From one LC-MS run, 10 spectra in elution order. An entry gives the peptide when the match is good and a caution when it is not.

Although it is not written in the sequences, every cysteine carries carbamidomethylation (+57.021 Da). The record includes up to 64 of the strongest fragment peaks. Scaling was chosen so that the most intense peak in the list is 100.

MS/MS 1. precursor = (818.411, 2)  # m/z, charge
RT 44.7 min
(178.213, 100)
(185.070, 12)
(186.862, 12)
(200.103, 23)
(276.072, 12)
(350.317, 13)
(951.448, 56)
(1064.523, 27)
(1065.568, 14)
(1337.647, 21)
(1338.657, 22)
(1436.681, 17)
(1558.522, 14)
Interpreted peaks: 951.448 y8, 1064.523 y9, 1337.647 y11, 200.103 b2, 1338.657 y11 isotope
Interpretation: AQVCLISSSK(+114.04)SGER
Confidence in the match: 90%
Lower-ranked matches: none

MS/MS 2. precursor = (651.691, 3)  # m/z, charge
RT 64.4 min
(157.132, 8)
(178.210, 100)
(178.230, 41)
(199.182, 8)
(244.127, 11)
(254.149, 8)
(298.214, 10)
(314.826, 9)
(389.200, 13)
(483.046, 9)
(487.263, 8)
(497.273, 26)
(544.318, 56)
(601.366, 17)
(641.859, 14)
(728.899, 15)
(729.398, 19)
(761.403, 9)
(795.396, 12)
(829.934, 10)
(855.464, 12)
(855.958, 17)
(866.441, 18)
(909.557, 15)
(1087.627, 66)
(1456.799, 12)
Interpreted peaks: 601.366 y5, 1087.627 y8, 544.318 y8++, 1456.799 y12, 728.899 y12++, 855.464 y15++, 244.127 b2, 497.273 b5, 795.396 b8, 866.441 b9, 389.200 b8-H2O++, 254.149 PGV internal, 298.214 ALL internal, 487.263 PFK(+114.04) internal, 729.398 y12++ isotope
Interpretation: KDPGVPNSAPFK(+114.04)EALLR
Confidence in the match: 90%
Lower-ranked matches: none

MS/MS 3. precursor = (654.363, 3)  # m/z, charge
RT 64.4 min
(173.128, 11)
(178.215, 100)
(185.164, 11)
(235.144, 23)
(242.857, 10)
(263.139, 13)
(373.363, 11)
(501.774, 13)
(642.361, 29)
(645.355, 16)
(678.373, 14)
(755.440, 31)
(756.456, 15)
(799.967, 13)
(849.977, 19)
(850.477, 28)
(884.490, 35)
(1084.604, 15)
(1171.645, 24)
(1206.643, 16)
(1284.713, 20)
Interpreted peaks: 642.361 y6, 755.440 y7, 884.490 y8, 1084.604 y10, 1171.645 y11, 1284.713 y12, 678.373 y13++, 849.977 y15++, 263.139 b2, 1206.643 b10, 235.144 a2, 850.477 y15++ isotope
Interpretation: VYTK(+114.04)ALSSLELSSHLAK
Confidence in the match: 99%
Lower-ranked matches: none

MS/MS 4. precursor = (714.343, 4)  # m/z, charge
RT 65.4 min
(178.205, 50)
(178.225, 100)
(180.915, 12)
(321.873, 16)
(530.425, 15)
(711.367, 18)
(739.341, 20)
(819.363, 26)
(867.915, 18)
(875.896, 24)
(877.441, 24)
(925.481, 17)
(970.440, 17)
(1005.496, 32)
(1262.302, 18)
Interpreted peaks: 877.441 y7, 1005.496 y8, 739.341 b12++, 819.363 b13++, 875.896 b14++
Interpretation: FKKPEGSWDCELCLVQNK(+114.04)ADSTK
Confidence in the match: 55%
Lower-ranked matches: another sequence or form, probability 45%

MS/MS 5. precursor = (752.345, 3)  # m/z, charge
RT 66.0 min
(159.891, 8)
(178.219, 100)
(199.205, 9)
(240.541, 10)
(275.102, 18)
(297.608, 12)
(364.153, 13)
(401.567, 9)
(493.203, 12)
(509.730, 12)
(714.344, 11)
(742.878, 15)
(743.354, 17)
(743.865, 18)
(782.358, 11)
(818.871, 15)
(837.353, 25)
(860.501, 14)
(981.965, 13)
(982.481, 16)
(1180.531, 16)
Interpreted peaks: 837.353 y6, 1180.531 y8, 981.965 y15++, 364.153 b3, 275.102 b2-H2O
Interpretation: (+42.01)-SYAEKPDEITK(+114.04)DEWMEK
Confidence in the match: 85%
Lower-ranked matches: another sequence or form, probability 15%

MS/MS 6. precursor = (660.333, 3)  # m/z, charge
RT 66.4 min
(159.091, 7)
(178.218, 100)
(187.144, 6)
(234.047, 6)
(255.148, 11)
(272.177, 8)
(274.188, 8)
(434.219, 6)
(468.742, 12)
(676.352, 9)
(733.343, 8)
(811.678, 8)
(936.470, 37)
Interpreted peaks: 434.219 y4, 676.352 y5, 936.470 y7, 468.742 y7++, 733.343 y12++, 272.177 a2, 159.091 W immonium
Interpretation: WLTIQSGEQPYK(+114.04)MAGR
Confidence in the match: 90%
Lower-ranked matches: none

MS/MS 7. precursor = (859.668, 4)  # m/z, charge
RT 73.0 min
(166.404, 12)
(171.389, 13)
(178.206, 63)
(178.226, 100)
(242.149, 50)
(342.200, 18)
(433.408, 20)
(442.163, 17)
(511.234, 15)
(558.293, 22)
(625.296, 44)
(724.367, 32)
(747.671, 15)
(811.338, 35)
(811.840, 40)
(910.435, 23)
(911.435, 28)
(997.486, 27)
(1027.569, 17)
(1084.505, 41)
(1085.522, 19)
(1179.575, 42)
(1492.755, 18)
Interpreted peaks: 625.296 y5, 724.367 y6, 910.435 y7, 997.486 y8, 1084.505 y9, 242.149 b2, 1085.522 b9-NH3
Interpretation: LQFQQQQNSIHAAK(+114.04)QLDMQSSWVYETGR
Confidence in the match: 60%
Lower-ranked matches: another sequence or form, probability 40%

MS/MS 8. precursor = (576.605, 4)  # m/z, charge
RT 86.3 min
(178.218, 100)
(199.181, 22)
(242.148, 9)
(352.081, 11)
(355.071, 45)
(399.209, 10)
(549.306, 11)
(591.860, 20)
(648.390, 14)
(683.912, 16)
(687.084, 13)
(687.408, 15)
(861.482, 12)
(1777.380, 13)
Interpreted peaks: 591.860 y10++, 648.390 y11++, 683.912 y12++, 199.181 a2
Interpretation: LLQLLNK(+114.04)ALPCITRPVVLK
Confidence in the match: 60%
Lower-ranked matches: another sequence or form, probability 40%

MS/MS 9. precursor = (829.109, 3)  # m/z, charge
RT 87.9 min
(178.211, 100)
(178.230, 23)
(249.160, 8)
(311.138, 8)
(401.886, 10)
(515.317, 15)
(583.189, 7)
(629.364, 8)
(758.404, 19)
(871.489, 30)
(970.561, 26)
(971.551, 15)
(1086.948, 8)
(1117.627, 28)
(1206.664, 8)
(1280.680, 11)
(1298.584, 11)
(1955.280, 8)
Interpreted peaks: 515.317 y5, 629.364 y6, 758.404 y7, 871.489 y8, 970.561 y9, 1117.627 y10, 1280.680 y11, 249.160 a2, 311.138 YF internal
Interpretation: LYGK(+114.04)SPLFGQYFVLENPGTIK
Confidence in the match: 90%
Lower-ranked matches: none

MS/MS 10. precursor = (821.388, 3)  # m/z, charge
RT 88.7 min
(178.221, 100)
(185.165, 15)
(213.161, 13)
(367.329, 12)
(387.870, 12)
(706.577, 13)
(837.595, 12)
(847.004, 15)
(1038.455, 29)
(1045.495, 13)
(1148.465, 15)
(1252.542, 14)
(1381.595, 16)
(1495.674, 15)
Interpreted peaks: 1038.455 y7, 1252.542 y9, 1381.595 y10, 213.161 b2, 185.165 a2
Interpretation: VLMSVQYFLEDVDCK(+114.04)QSMR
Confidence in the match: 60%
Lower-ranked matches: another sequence or form, probability 40%

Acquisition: Sample source (organism): Homo sapiens. Sample conditions: strain: HEK293T; material: cells; extract: K-ε-GG ubiquitin remnant peptide enrichment. Digestion was done with trypsin. Fragmentation by HCD; spectra measured on Orbitrap Fusion Lumos.